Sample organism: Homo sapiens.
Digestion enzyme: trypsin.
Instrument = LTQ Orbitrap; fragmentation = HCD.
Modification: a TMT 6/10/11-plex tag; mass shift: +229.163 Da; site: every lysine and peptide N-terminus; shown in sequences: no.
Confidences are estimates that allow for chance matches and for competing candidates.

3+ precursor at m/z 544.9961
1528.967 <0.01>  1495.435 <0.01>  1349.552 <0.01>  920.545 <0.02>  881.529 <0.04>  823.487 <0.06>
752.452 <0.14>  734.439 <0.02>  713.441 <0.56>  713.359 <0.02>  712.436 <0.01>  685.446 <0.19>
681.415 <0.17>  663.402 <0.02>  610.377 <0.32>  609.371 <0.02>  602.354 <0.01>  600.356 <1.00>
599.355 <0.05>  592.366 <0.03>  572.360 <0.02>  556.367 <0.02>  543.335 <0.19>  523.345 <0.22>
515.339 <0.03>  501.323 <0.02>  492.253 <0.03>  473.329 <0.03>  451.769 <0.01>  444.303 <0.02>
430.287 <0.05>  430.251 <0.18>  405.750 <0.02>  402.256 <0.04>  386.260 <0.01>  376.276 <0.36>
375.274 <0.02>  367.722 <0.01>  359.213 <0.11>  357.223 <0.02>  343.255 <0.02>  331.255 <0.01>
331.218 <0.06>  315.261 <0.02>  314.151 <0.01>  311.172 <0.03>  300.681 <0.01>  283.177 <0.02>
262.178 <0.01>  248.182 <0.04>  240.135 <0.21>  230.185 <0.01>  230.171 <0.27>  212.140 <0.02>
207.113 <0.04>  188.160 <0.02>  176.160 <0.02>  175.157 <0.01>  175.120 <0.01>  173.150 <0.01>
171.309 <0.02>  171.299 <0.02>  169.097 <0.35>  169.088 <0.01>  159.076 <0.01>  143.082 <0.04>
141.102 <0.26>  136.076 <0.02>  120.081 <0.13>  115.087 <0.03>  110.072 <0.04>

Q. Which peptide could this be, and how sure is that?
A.
* EALGIPAAASFK (99%)

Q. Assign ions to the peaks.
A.
- b4, 600.356
- b5, 713.441
- y1, 376.276
- int. PA, 169.097
- y3, 610.377
- whole tag, 230.171
- int. PA-CO, 141.102
- y2, 523.345
- int. PAA, 240.135
- a5, 685.446
- b3, 543.335
- b2, 430.251
- y4, 681.415
- y5, 752.452
- imm F, 120.081
- b1, 359.213
- y6, 823.487
- a1, 331.218
- int. AA, 143.082
- b7, 881.529
- a2, 402.256
- int. AA-CO, 115.087
- a3, 515.339
- int. PAAA, 311.172
- y3-H2O, 592.366
- y7, 920.545
- y4-H2O, 663.402
- y5-H2O, 734.439
- a4, 572.360
- y7-H2O++, 451.769
- int. AS, 159.076
- y5-H2O++, 367.722
- y2++, 262.178

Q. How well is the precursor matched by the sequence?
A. The error is +0.8 ppm relative to the theoretical m/z of 544.9957.

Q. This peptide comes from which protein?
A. Bifunctional purine biosynthesis protein ATIC (ATIC, P31939), residues 255 to 266.